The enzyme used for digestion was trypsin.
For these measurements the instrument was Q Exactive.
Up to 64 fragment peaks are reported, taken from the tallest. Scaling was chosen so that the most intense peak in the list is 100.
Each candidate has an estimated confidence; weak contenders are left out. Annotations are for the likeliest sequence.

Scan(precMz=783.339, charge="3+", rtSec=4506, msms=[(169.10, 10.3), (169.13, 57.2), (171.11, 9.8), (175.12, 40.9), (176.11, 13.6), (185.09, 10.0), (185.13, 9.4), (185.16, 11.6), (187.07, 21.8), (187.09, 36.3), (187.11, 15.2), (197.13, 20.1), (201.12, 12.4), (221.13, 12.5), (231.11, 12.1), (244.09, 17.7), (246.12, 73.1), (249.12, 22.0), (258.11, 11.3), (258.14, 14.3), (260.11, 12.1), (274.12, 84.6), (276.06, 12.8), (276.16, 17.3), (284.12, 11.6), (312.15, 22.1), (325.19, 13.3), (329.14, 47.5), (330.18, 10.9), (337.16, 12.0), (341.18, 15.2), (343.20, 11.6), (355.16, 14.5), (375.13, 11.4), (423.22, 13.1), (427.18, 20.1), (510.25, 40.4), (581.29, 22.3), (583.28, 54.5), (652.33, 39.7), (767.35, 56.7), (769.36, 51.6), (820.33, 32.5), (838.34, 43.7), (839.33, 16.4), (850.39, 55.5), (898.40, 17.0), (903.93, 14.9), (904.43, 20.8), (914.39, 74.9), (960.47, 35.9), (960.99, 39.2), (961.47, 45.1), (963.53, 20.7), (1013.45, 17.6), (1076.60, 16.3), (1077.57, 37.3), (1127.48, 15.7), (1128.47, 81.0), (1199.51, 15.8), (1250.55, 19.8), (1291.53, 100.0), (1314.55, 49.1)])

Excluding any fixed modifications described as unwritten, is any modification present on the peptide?
Yes, this peptide has carbamidomethylation on C5 and oxidation on M14.

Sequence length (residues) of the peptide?
21 residues.

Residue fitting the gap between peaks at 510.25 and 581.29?
Between the peaks lies a gap of 71.04, matching alanine (A), for which the residue mass is 71.04.

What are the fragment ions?
276.16,y2+
423.22,y3+
510.25,y4+
581.29,y5+
652.33,y6+
767.35,y7+
914.39,y8+
1199.51,y11+
1314.55,y12+
249.12,b2+
838.34,b7+
258.14,y2-H2O+
850.39,y8-CH4SO+
1250.55,y12-CH4SO+
231.11,b2-H2O+
330.18,b3-H2O+
820.33,b7-H2O+
221.13,a2+
258.11,DAA internal
312.15,PVD internal
325.19,QPV internal
375.13,VDC[Carbamidomethyl] internal
427.18,PVDD internal

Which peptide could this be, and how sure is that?
FTVDC[Carbamidomethyl]SQPVDDGIM[Oxidation]DAASFEK
Est. probability: 99%

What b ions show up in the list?
b2 and b7.

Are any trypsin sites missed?
No.